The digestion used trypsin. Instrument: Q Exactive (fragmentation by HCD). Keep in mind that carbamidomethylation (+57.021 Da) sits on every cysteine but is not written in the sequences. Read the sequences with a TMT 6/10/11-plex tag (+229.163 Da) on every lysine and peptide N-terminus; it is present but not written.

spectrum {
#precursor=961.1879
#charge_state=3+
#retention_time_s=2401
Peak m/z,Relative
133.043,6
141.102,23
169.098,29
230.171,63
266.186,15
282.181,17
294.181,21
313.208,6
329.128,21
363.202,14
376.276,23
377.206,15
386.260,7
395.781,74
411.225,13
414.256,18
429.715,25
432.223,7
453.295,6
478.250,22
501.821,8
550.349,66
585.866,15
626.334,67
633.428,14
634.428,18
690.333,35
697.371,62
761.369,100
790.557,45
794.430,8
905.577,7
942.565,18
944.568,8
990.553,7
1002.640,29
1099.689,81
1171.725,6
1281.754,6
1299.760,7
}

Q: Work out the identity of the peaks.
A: y1 +K 376.276 | y3 +GK 790.557 | y3++ 395.781 | y4 +D 905.577 | y4++ 453.295 | y5 +P 1002.640 | y5++ 501.821 | y6 +P 1099.689 | y6++ 550.349 | y7++ +A 585.866 | y8 +E 1299.760 | b1 +M(ox) 377.206 | b2 +T 478.250 | b4 +PD 690.333 | b5 +A 761.369 | y8-H2O 1281.754 | b2-CH4SO 414.256 | b4-CH4SO 626.334 | b5-CH4SO 697.371 | b6-CH4SO 794.430 | internal AP-CO 141.102 | internal AP 169.098 | internal PAL 282.181 | internal PPV 294.181 | internal CPA 329.128 | internal PALE 411.225 | immonium C(cam) 133.043 | cleaved tag 230.171

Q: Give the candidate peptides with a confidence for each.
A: {"M(ox)TPDAPPVSCPALEAPPDGKK": 0.99}

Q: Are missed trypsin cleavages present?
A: Count: 1. Location: after K20.

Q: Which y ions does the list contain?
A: y1, y3, y4, y5, y6, y7 and y8.

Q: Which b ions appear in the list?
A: b1, b2, b4 and b5.